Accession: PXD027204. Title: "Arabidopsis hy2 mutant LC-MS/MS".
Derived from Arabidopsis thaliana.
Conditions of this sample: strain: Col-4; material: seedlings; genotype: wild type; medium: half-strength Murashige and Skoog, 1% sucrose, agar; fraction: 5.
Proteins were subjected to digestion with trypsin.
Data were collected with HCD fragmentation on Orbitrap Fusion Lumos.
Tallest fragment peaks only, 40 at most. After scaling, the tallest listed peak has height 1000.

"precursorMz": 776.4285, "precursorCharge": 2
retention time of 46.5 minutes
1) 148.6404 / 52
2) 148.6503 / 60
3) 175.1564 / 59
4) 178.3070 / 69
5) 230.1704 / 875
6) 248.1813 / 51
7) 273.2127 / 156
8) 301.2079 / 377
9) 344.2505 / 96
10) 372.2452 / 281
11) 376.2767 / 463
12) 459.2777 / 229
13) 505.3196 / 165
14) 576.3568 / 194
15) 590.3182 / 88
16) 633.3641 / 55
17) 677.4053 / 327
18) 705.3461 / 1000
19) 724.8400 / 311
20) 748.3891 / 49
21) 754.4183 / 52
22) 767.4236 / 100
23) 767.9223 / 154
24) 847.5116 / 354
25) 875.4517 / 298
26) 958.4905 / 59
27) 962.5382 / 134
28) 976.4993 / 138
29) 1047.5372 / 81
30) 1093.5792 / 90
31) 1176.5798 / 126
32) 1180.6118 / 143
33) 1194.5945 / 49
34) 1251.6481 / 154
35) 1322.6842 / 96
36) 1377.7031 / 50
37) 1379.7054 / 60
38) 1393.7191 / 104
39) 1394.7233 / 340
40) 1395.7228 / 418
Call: [+229.1629]-AASMDAVTAEK[+229.1629] (confidence 0.99)
Modified residues: a TMT 6/10/11-plex tag on the N-terminus and a TMT 6/10/11-plex tag on K11
Elemental formula: C60[13C]8H116N14[15N]2O22S
Calculated monoisotopic mass: 1550.8380 Da
Precursor mass error: +2.9 ppm
Explained intensity: 76%
Bond coverage: 9 of 10
Measured neutral mass: 1550.842 Da
Order not fixed by the main ion series: A6-V7
Matched peaks: [(230.1704, "cleaved tag"), (273.2127, "a1"), (301.2079, "b1"), (344.2505, "a2"), (372.2452, "b2"), (376.2767, "y1"), (459.2777, "b3"), (505.3196, "y2"), (576.3568, "y3"), (590.3182, "b4"), (677.4053, "y4"), (705.3461, "b5"), (767.4236, "precursor-H2O++"), (767.9223, "precursor-NH3++"), (847.5116, "y6"), (875.4517, "b7"), (958.4905, "b8-H2O"), (962.5382, "y7"), (976.4993, "b8"), (1047.5372, "b9"), (1093.5792, "y8"), (1176.5798, "b10"), (1180.6118, "y9"), (1251.6481, "y10")]